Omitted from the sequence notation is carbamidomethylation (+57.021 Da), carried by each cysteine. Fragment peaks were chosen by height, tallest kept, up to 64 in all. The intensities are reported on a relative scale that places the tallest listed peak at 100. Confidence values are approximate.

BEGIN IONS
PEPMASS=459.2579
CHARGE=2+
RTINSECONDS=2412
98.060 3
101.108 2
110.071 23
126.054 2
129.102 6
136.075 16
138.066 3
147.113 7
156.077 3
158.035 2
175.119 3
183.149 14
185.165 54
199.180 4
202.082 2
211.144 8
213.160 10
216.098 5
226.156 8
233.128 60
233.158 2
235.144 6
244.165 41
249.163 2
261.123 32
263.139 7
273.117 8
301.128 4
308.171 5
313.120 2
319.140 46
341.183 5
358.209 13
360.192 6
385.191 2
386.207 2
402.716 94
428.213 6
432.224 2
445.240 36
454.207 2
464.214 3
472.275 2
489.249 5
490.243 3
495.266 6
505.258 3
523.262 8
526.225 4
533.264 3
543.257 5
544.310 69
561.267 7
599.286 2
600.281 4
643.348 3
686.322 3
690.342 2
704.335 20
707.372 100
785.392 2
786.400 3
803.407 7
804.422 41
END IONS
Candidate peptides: {"IPYVSNPK": "99%"}
Elemental formula: C43H68N10O12; Intensity explained: 68%; Cleavages seen: 7 of 7; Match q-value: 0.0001; Taxon: Cupriavidus metallidurans; Neutral mass: 916.501 Da; Residues the ladder does not order: none
Labelled peaks: 101.108: imm. K | 129.102: y1-H2O | 136.075: imm. Y | 147.113: y1 | 183.149: a2 | 202.082: internal SN | 211.144: b2 | 226.156: y2-H2O | 233.128: internal PY-CO | 235.144: internal YV-CO | 244.165: y2 | 261.123: internal PY | 263.139: internal YV | 341.183: y3-NH3 | 358.209: y3 | 360.192: internal PYV | 402.716: y7++ | 428.213: y4-NH3 | 445.240: y4 | 464.214: internal YVSN | 544.310: y5 | 561.267: internal PYVSN | 690.342: y6-NH3 | 707.372: y6 | 804.422: y7

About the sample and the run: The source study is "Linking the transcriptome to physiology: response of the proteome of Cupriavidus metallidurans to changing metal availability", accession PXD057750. This sample is of Cupriavidus metallidurans CH34 origin. Conditions of this sample: medium: Tris-buffered mineral salt medium with sodium gluconate. The proteins were cleaved with trypsin. MS2 spectra: HCD, acquired on Orbitrap Exploris 480.